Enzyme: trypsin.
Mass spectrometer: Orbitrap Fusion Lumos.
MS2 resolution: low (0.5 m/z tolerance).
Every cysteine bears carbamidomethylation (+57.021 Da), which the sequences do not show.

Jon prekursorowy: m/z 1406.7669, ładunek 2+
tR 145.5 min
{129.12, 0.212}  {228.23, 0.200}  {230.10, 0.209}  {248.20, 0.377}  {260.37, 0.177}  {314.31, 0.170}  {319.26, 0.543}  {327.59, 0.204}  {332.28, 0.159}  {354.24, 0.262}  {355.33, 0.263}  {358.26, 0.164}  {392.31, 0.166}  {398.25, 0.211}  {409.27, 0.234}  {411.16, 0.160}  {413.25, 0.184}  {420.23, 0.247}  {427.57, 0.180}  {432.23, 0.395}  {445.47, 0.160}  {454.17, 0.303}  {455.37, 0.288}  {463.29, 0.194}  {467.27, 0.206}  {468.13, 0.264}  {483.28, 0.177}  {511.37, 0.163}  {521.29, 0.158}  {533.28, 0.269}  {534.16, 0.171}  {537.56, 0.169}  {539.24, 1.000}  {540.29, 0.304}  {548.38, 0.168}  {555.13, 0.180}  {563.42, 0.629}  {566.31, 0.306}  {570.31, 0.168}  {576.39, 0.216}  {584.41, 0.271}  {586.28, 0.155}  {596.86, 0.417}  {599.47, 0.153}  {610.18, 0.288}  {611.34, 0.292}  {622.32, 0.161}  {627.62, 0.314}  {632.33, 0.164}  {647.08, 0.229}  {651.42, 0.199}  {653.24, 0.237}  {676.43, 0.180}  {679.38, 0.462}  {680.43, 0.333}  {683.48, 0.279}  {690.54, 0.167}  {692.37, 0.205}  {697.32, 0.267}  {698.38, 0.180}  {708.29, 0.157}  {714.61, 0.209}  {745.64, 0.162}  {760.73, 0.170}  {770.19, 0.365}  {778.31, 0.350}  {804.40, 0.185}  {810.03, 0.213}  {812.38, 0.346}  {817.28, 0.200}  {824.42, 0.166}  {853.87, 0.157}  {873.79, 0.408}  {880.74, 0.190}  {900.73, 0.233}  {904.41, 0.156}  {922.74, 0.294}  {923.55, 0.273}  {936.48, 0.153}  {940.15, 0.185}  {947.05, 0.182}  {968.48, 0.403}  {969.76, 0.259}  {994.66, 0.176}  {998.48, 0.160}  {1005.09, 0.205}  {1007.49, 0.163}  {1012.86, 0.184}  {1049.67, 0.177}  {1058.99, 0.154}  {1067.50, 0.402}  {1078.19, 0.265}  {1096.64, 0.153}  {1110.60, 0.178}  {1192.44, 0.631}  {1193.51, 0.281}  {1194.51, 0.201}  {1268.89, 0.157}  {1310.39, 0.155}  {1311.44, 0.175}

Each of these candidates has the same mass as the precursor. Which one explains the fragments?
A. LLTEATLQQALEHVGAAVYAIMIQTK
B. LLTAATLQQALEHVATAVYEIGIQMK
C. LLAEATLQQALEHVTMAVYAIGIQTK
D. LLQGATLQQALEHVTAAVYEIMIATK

LLQGATLQQALEHVTAAVYEIMIATK, labeled D. Tally of matched b and y ions: 8 for A, 5 for B, 9 for C and 16 for D.

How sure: 0.99
Ion assignments: y1-H2O = 129.12, y2 = 248.20, y3 = 319.26, b3 = 355.33, y4 = 432.23, b5 = 483.28, y5 = 563.42, b6-H2O = 566.31, b6 = 584.41, y6 = 676.43, b7-H2O = 679.38, b7 = 697.32, b17++ = 873.79, b9-NH3 = 936.48, y8 = 968.48, y18++ = 994.66, b10-NH3 = 1007.49, y9 = 1067.50